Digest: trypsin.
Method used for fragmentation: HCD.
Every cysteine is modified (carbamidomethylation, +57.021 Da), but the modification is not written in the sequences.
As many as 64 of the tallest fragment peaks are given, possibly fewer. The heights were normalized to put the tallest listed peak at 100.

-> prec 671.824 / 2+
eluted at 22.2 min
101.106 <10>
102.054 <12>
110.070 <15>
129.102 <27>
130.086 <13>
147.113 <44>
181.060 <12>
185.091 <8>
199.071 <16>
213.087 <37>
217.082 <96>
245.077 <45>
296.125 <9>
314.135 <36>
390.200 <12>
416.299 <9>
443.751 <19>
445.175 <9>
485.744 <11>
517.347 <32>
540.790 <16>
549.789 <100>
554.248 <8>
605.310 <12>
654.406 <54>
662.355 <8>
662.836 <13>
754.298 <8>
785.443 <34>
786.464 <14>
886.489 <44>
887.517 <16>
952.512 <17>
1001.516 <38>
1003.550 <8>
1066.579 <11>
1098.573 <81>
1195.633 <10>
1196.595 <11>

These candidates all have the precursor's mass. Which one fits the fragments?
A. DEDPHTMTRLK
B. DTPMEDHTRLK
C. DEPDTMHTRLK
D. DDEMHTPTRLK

DEPDTMHTRLK (C). Matches among the b and y ions: 8 for A, 7 for B, 11 for C and 3 for D.

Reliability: 0.99
Labelled peaks:
ion	m/z
y9++	549.789
a2+	217.082
y9+	1098.573
y5+	654.406
b2+	245.077
y1+	147.113
y7+	886.489
y8+	1001.516
int PD	213.087
a3+	314.135
y6+	785.443
y4+	517.347
y1-H2O+	129.102
y7++	443.751
y9-H2O++	540.790
immonium H	110.070
y1-NH3+	130.086
immonium E	102.054
y10-H2O++	605.310
immonium K	101.106
int PDTM	445.175
y3+	416.299
int PD-CO	185.091